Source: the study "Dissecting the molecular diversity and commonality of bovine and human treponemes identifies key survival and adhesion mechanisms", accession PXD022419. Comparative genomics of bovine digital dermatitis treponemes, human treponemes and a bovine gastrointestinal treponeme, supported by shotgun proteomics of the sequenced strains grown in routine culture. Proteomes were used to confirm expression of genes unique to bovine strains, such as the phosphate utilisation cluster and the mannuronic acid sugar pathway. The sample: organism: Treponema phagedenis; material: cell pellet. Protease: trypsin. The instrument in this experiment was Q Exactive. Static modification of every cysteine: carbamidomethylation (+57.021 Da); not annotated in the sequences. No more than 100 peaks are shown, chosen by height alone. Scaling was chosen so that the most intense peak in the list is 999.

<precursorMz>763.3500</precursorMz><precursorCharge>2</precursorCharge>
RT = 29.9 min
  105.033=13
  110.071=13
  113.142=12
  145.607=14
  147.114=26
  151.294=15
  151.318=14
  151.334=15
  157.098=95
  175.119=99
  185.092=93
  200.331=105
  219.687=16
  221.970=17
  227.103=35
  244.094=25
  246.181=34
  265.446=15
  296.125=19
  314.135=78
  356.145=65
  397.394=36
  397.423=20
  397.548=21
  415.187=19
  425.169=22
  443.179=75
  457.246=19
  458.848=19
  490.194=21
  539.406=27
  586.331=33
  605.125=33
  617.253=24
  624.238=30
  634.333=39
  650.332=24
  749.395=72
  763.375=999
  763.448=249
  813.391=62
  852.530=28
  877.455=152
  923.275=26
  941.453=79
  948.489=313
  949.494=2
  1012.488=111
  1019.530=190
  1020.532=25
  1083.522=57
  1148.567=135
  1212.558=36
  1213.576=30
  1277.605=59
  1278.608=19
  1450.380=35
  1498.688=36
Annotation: 175.119 y1 +R | 650.332 y5 | 813.391 y6 +Y | 941.453 y7 +Q | 1012.488 y8 +A | 1083.522 y9 +A | 1212.558 y10 +E | 185.092 b2 +SP | 314.135 b3 +E | 443.179 b4 +E | 586.331 y5-CH4SO | 749.395 y6-CH4SO | 877.455 y7-CH4SO | 948.489 y8-CH4SO | 1019.530 y9-CH4SO | 1148.567 y10-CH4SO | 296.125 b3-H2O | 425.169 b4-H2O | 157.098 a2 | 356.145 int. PEE | 949.494 y8-CH4SO+i | 1020.532 y9-CH4SO+i
Peptide candidates:
  SPEEAAQYM[Oxidation]QTVR	99%
Mods: oxidation on M9 | Molecular formula: C63H100N18O24S | Error: -1.6 ppm | Cleavages seen: 8 of 12 | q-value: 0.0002 | Source protein: Aspartyl/glutamyl-tRNA(Asn/Gln) amidotransferase subunit B (gatB, A0A0B7GYJ2) | Protein positions: 172-184 | Order not shown by the fragments: S1-P2, M9-V12